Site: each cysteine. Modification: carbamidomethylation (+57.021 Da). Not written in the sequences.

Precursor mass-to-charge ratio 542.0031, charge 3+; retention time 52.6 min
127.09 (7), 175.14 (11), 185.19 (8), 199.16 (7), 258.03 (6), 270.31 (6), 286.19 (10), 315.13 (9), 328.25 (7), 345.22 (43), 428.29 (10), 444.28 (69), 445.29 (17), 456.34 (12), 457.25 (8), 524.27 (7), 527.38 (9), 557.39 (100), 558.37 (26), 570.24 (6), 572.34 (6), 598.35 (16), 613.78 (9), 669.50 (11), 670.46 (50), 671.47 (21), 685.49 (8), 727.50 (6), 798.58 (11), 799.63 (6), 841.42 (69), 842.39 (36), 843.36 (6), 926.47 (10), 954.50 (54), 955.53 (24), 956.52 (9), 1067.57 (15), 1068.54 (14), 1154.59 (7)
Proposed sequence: KVWIAAGDIILVGLR, near certain
Elemental formula: C77H130N20O18
Error: +0.2 ppm
Matched intensity: 71%
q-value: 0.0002
Measured neutral mass: 1622.987 Da
Stretches of unproven order: K1-I4, A6-D8, G13-L14
Assigned peaks: y1 175.14, y3-NH3 328.25, y3 345.22, y4 444.28, y4 M+1 445.29, b4 527.38, y5 557.39, y5 M+1 558.37, b5 598.35, y6 670.46, y6 M+1 671.47, b8 841.42, b8 M+1 842.39, b9 954.50, b10 1067.57

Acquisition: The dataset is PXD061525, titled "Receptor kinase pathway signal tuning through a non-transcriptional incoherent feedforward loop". The sample was sourced from Arabidopsis thaliana. Sample details: treatment: CLE45 peptide; material: roots; dose: 20 nM; time: 3 h treatment; extract: anti-GFP immunoprecipitate, gel lane 15-250 kDa. Protein digestion was performed with trypsin. Measurements were performed with Orbitrap Fusion as the instrument. Fragment masses are of low resolution, good to about 0.5 m/z.